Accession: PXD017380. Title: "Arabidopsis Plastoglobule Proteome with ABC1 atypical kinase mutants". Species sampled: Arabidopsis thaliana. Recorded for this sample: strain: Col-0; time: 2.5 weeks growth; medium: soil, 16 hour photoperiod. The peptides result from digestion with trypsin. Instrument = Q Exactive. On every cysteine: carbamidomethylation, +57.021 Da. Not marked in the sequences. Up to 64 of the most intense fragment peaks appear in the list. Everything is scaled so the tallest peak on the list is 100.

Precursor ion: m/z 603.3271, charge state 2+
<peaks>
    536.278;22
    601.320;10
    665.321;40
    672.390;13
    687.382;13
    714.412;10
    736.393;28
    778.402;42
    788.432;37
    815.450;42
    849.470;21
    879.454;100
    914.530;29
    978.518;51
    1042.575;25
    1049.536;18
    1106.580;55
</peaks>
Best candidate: VGGITLEIM(ox)EK, probability 99%
Modifications: oxidation on M9; Molecular formula: C52H92N12O18S; Calculated monoisotopic mass: 1204.6373 Da; Precursor error: +1.9 ppm; Intensity explained: 61%; Backbone bonds with an ion: 5 of 10; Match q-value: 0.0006; Observed mass: 1204.640 Da; Residues the ladder does not order: G2-I4, I8-K11
Annotated peaks: y4 (536.278) | y5-CH4SO (601.320) | y5 (665.321) | y6 (778.402) | y7-CH4SO (815.450) | y7 (879.454) | y10-CH4SO (1042.575) | y10 (1106.580)